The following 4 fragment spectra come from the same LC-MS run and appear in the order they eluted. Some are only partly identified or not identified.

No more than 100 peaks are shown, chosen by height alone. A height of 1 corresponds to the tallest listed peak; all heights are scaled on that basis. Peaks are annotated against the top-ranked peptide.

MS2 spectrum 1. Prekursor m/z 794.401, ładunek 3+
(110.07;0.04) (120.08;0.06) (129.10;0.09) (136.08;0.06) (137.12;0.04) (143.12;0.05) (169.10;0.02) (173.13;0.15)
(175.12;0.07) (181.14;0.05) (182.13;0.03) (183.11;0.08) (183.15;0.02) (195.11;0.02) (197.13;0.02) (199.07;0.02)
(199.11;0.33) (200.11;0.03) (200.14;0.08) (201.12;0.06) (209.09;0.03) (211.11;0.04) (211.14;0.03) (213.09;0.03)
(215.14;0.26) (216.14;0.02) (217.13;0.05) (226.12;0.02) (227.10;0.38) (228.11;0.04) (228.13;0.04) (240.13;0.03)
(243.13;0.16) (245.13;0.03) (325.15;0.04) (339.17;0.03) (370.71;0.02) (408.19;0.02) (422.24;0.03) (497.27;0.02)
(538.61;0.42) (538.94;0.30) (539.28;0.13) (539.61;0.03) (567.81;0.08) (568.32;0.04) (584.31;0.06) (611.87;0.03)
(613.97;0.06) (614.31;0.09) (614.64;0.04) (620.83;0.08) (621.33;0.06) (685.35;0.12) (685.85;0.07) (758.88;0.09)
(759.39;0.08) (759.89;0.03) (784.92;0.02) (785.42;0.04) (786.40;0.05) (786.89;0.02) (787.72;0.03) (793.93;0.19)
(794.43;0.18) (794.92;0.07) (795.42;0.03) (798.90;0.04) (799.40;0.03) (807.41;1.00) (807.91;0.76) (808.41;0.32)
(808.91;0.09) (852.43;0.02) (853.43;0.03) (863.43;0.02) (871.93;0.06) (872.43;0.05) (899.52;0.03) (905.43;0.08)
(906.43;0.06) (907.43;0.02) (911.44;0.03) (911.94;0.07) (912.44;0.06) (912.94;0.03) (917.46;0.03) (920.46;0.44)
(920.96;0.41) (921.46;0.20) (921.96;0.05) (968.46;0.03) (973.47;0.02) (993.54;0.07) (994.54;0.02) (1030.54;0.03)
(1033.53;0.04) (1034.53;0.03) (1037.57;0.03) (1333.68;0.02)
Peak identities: 175.12 y1 +R, 584.31 y6, 370.71 y7^2+ +R, 620.83 y11^2+, 685.35 y12^2+ +E, 758.88 y13^2+ +F, 807.41 y14^2+ +P, 871.93 y15^2+ +E, 920.46 y16^2+ +P, 798.90 y14-NH3^2+, 863.43 y15-NH3^2+, 911.94 y16-NH3^2+, 339.17 internal-PGSP, 120.08 imm(F), 621.33 y11^2+ 13C, 685.85 y12^2+ 13C, 759.39 y13^2+ 13C, 759.89 y13^2+ 13C2, 799.40 y14-NH3^2+ 13C, 807.91 y14^2+ 13C, 808.41 y14^2+ 13C2, 808.91 y14^2+ 13C3, 872.43 y15^2+ 13C, 912.44 y16-NH3^2+ 13C, 912.94 y16-NH3^2+ 13C2, 920.96 y16^2+ 13C, 921.46 y16^2+ 13C2, 921.96 y16^2+ 13C3
Leading candidate: [Acetyl]-EKIEPEPFENC[Carbamidomethyl]LLRPGSPAR
Confidence: 95%
Close rivals: none
Protein match: Glutathione synthetase (GSS, P48637); Order taken from the database: E1-E4, N10-L13, P15-A19

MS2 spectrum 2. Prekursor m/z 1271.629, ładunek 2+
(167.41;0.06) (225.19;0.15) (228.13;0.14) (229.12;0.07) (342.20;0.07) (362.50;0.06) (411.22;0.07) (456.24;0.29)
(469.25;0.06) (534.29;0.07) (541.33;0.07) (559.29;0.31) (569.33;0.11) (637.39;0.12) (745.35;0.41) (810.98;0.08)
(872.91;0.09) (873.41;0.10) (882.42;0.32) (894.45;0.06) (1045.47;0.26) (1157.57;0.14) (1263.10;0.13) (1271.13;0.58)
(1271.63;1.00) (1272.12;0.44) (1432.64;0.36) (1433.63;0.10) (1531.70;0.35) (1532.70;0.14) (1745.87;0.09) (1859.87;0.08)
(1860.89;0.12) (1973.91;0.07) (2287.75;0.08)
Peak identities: 559.29 y5, 745.35 y7 +GE, 882.42 y8 +H, 1045.47 y9 +Y, 1432.64 y12 +NC[Carbamidomethyl]L, 1531.70 y13 +V, 872.91 y15^2+ +NV, 1859.87 y16 +D, 229.12 b2 +LD, 342.20 b3 +I, 456.24 b4 +N, 569.33 b5 +L, 894.45 b8-NH3, 1271.13 p^2+, 228.13 internal-IN, 873.41 y15^2+ 13C, 1271.63 p^2+ 13C, 1433.63 y12 13C, 1532.70 y13 13C
Leading candidate: LDINLLDNVVNC[Carbamidomethyl]LYHGEGAQQR at M+1
Confidence: 70%
Close rivals: LDINLLDN[Deamidated]VVNC[Carbamidomethyl]LYHGEGAQQR (20%)
Protein match: Exportin-1 (XPO1, O14980)

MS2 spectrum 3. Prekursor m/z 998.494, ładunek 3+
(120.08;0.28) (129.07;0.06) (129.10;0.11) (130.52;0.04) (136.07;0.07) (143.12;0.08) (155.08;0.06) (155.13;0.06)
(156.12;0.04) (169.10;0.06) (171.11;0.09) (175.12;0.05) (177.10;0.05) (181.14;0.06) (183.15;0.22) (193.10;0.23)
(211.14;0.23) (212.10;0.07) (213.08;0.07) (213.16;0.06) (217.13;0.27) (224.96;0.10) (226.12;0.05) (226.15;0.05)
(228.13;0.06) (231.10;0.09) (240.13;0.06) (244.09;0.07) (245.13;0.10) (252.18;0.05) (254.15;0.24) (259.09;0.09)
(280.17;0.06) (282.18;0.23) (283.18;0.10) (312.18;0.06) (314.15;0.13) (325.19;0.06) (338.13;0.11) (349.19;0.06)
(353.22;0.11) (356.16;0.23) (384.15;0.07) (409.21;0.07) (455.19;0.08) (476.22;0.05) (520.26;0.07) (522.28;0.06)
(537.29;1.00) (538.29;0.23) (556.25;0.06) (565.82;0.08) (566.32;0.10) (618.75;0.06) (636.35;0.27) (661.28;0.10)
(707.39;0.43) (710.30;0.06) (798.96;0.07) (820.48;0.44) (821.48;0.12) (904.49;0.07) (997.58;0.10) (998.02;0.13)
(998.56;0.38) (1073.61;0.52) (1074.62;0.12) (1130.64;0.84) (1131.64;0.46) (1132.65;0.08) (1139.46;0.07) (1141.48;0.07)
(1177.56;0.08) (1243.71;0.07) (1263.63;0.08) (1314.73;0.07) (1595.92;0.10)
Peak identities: 175.12 y1 +R, 312.18 y2 +H, 537.29 y4 +PQ, 636.35 y5 +V, 707.39 y6 +A, 820.48 y7 +L, 1073.61 y10 +PGV, 1130.64 y11 +G, 565.82 y11^2+, 1243.71 y12 +L, 1314.73 y13 +A, 1595.92 y16 +PLA, 259.09 b2 +EE, 661.28 b6, 520.26 y4-NH3, 338.13 b3-H2O, 231.10 a2, 143.12 internal-LG-CO, 155.08 internal-GP, 171.11 internal-LG, 183.15 internal-PL-CO, 211.14 internal-PL, 212.10 internal-GPG, 213.16 internal-VL, 217.13 internal-PF-CO, 226.12 internal-QP, 244.09 internal-DQ, 245.13 internal-PF, 254.15 internal-PGV, 282.18 internal-PLA, 353.22 internal-PLAA, 120.08 imm(F), 538.29 y4 13C, 566.32 y11^2+ 13C, 821.48 y7 13C, 1074.62 y10 13C, 1131.64 y11 13C, 1132.65 y11 13C2
Leading candidate: EEPFSAFC[Carbamidomethyl]WDQPLAALGPGVLAVPQHR at M+1
Confidence: 45%
Close rivals: EEPFSAFC[Carbamidomethyl]WDQ[Deamidated]PLAALGPGVLAVPQHR (40%)
Protein match: Leukocyte receptor cluster member 9 (LENG9, Q96B70)

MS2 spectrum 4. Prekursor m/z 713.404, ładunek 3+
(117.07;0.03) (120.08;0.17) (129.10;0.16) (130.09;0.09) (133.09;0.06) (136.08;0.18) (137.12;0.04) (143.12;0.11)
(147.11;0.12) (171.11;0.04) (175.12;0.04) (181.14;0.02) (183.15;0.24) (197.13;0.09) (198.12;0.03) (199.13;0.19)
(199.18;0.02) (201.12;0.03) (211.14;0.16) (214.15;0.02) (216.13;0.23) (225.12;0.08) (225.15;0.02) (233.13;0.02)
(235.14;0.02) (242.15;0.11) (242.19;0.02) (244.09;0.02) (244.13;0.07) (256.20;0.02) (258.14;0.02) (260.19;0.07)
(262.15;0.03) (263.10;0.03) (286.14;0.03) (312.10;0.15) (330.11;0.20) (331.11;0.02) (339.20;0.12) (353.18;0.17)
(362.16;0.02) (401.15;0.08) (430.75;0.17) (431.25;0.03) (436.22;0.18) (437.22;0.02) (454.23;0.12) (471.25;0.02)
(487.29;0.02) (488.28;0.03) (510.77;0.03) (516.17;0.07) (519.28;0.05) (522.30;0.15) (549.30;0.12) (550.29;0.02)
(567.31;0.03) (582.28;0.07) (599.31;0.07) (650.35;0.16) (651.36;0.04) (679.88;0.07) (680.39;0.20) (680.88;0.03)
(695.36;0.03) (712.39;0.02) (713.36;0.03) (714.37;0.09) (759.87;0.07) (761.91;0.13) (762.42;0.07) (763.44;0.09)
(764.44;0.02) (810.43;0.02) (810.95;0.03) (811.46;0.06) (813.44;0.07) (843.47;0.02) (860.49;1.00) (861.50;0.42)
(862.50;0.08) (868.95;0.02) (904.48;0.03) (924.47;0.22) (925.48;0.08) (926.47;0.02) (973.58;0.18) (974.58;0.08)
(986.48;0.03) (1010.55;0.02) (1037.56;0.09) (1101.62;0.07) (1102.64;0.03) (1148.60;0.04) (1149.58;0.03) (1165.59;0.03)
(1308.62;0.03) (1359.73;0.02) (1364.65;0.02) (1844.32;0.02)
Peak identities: 175.12 y1 +R, 262.15 y2 +S, 522.30 y4 +FL, 650.35 y5 +Q, 763.44 y6 +L, 860.49 y7 +P, 430.75 y7^2+, 973.58 y8 +L, 487.29 y8^2+, 1101.62 y9 +Q, 225.12 b2 +[Gln->pyro-Glu]-QL, 353.18 b3 +Q, 454.23 b4 +T, 567.31 b5 +L, 810.43 b7 +KD, 924.47 b8 +N, 1037.56 b9 +L, 519.28 b9^2+, 843.47 y7-NH3, 436.22 b4-H2O, 549.30 b5-H2O, 550.29 b5-NH3, 339.20 b6-H2O^2+, 510.77 b9-NH3^2+, 1148.60 b10-NH3, 197.13 a2, 183.15 internal-LP-CO, 201.12 internal-LS, 211.14 internal-LP, 214.15 internal-LQ-CO, 216.13 internal-KD-CO, 242.15 internal-LQ, 242.19 internal-LK, 244.13 internal-KD, 471.25 internal-LKDN, 120.08 imm(F), 431.25 y7^2+ 13C, 437.22 b4-H2O 13C, 651.36 y5 13C, 764.44 y6 13C, 861.50 y7 13C, 862.50 y7 13C2, 925.48 b8 13C, 974.58 y8 13C
Leading candidate: [Gln->pyro-Glu]-QLQTLKDNLQLPLQFLSR
Confidence: 99%
Close rivals: none
Protein match: NPC intracellular cholesterol transporter 1 (NPC1, O15118); Order taken from the database: Q1-L2, K6-D7, F15-L16

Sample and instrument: Origin (species): Homo sapiens. The study asks whether the androgen dihydrotestosterone changes the proteome of primary human proximal tubular epithelial cells, compared with estradiol and control treatment. Proteomes were quantified with a spike-in SILAC standard in 4 independent experiments, and each sample was fractionated before LC-MS. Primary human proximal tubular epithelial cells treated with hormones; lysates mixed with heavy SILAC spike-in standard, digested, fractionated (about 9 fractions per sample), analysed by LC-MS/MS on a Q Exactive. Sample details: material: primary proximal tubular epithelial cells; method: SILAC spike-in (heavy reference), Q Exactive. The fragments were produced by HCD.